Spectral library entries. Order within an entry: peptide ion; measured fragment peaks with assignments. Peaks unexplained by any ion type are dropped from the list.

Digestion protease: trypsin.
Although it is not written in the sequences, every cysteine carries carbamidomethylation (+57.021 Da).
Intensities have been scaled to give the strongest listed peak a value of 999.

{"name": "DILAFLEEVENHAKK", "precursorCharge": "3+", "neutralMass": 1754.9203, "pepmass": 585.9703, "msms": [[342.202,162,"b(3)"],[483.312,144,"y(4)"],[672.359,313,"y(11)^2+"],[726.388,267,"y(6)"],[755.421,189,"y(13)-18^2+"],[764.422,999,"y(13)^2+"],[1065.527,254,"y(9)-18"],[1083.540,546,"y(9)"],[1196.622,305,"y(10)"],[1397.700,152,"y(12)-17"],[1414.721,954,"y(12)"],[1510.771,204,"y(13)-17"]]}
Estimated probability: 0.99

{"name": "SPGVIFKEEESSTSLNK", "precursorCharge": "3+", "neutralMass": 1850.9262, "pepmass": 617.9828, "msms": [[129.102,999,"y(1)-18"],[130.086,61,"y(1)-17"],[147.113,177,"y(1)"],[155.081,258,"internal PG"],[157.097,898,"a(2)"],[175.071,44,"internal SS"],[185.092,412,"b(2)"],[224.103,189,"b(3)-18"],[242.113,547,"b(3)"],[244.129,78,"y(2)-17"],[254.150,241,"internal PGV"],[261.156,306,"y(2)"],[270.181,78,"internal GVI"],[276.171,189,"internal FK"],[313.186,380,"a(4)"],[341.179,176,"b(4)"],[454.263,57,"b(5)"],[461.272,170,"y(4)"],[562.317,86,"y(5)"],[649.351,75,"y(6)"],[736.391,352,"y(7)"],[865.431,111,"y(8)"],[994.472,260,"y(9)"],[1106.489,108,"y(10)-17"],[1123.529,328,"y(10)"],[1251.611,219,"y(11)"]]}
Estimated probability: 0.99

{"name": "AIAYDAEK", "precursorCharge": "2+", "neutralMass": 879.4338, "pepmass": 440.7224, "msms": [[86.099,88,"imm(L/I)"],[147.113,13,"y(1)"],[157.132,236,"a(2)"],[185.126,152,"b(2)"],[207.112,20,"internal AY-28"],[235.108,16,"internal AY"],[256.166,24,"b(3)"],[258.145,27,"y(2)-18"],[276.152,23,"y(2)"],[279.100,13,"internal YD"],[316.116,13,"internal DAE"],[347.193,54,"y(3)"],[350.137,66,"internal AYD"],[462.220,67,"y(4)"],[625.279,155,"y(5)"],[696.318,999,"y(6)"],[809.418,16,"y(7)"],[880.441,20,"precursor"]]}
Estimated probability: 0.99